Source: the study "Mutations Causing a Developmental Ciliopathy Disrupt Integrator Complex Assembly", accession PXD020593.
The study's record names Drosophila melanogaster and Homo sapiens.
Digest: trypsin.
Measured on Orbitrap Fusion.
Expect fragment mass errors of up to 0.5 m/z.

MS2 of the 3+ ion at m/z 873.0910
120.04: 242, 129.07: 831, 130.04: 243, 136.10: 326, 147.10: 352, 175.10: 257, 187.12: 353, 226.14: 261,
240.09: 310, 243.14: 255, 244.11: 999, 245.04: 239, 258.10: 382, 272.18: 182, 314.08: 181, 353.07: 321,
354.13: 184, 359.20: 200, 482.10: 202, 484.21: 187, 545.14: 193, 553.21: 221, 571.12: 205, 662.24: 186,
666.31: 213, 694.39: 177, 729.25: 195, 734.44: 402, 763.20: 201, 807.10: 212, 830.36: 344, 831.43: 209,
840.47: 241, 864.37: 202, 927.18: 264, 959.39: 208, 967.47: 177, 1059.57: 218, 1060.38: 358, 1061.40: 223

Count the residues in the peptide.
The peptide has 23 residues.

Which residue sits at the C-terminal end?
Residue: lysine (K).

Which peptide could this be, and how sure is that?
EQLEAIIKEC[Carbamidomethyl]DEVTEGEVSVDPK
Assignment confidence: secure, 99%
Other possibilities: none close

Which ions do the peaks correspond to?
  147.10 y1
  244.11 y2
  359.20 y3
  545.14 y5
  830.36 y8
  959.39 y9
  1060.38 y10
  967.47 y17²⁺
  1059.57 y19²⁺
  258.10 b2
  129.07 y1-H2O
  226.14 y2-H2O
  240.09 b2-H2O
  353.07 b3-H2O
  482.10 b4-H2O
  553.21 b5-H2O
  666.31 b6-H2O
  571.12 b5 or y11-H2O²⁺
  831.43 y8 isotope
  1061.40 y10 isotope

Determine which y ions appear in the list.
y1, y2, y3, y5, y8, y9, y10, y17 and y19.

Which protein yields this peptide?
Drosophila dodeca-satellite protein 1 (Dp1, Q9U982, Drosophila melanogaster), residues 803 to 825.